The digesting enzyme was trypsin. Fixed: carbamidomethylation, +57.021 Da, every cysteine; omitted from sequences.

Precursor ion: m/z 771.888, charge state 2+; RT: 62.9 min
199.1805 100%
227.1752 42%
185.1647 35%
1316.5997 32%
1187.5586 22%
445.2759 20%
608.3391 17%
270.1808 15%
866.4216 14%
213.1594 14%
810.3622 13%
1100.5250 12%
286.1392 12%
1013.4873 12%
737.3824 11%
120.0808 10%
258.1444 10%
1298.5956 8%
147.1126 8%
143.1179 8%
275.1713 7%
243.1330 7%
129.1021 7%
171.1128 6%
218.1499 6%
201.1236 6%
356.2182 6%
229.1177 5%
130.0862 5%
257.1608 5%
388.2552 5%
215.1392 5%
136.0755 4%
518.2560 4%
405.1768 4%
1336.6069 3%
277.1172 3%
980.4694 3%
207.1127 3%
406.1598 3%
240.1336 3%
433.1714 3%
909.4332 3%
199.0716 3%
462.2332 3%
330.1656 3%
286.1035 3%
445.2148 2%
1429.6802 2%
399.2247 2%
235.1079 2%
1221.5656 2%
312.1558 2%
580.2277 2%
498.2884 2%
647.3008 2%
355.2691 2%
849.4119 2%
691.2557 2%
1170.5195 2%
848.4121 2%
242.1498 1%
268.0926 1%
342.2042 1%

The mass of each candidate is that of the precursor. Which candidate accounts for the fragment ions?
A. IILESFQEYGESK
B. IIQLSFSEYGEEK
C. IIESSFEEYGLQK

C, which is IIESSFEEYGLQK.

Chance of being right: 99%
Annotation:
m/z 120.08: imm. F
m/z 129.10: y1-H2O
m/z 130.09: y1-NH3
m/z 136.08: imm. Y
m/z 143.12: internal-GL-CO
m/z 147.11: y1
m/z 171.11: internal-GL
m/z 199.18: a2
m/z 207.11: internal-SF-CO
m/z 215.14: internal-IE-CO
m/z 227.18: b2
m/z 235.11: internal-SF
m/z 242.15: internal-LQ
m/z 243.13: internal-IE
m/z 257.16: y2-H2O
m/z 258.14: y2-NH3
m/z 275.17: y2
m/z 277.12: internal-FE
m/z 312.16: internal-IES-H2O
m/z 330.17: internal-IES
m/z 356.22: b3
m/z 388.26: y3
m/z 406.16: internal-FEE
m/z 445.28: y4
m/z 462.23: internal-YGLQ
m/z 608.34: y5
m/z 737.38: y6
m/z 848.41: y7-H2O
m/z 849.41: y7-H2O 13C
m/z 866.42: y7
m/z 1013.49: y8
m/z 1100.53: y9
m/z 1187.56: y10
m/z 1298.60: y11-H2O
m/z 1316.60: y11
m/z 1429.68: y12